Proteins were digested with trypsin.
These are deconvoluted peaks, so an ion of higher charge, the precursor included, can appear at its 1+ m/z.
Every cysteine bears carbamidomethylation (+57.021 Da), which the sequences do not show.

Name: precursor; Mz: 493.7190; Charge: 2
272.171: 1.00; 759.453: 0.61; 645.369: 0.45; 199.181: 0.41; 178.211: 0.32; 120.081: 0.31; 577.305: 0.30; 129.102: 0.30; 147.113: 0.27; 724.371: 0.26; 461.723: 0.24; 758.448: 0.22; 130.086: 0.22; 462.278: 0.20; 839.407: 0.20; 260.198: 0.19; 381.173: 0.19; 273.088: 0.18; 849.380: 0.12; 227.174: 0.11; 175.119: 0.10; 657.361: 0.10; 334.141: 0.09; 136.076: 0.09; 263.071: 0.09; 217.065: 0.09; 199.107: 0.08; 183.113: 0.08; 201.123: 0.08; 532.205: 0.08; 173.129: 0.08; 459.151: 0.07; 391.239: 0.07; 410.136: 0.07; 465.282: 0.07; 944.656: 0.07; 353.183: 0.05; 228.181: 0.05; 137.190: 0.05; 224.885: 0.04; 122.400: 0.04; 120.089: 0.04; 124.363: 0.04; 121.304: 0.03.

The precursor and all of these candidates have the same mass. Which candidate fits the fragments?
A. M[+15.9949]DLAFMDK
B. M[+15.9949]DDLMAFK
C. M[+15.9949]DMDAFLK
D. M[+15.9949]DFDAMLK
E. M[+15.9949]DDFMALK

D. Compare the matched b and y ions: 4 for A, 4 for B, 5 for C, 9 for D and 6 for E.

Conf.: confident, 99%
Fragment matches:
- y1, 147.11
- y2, 260.20
- y3, 391.24
- y4, 462.28
- y5, 577.31
- y6, 724.37
- y7, 839.41
- b2, 263.07
- b3, 410.14
- y1-H2O, 129.10
- y1-NH3, 130.09
- b5-CH4SO, 532.21
- precursor-CH4SO 2+, 461.72
- internal-FDA, 334.14
- F immonium, 120.08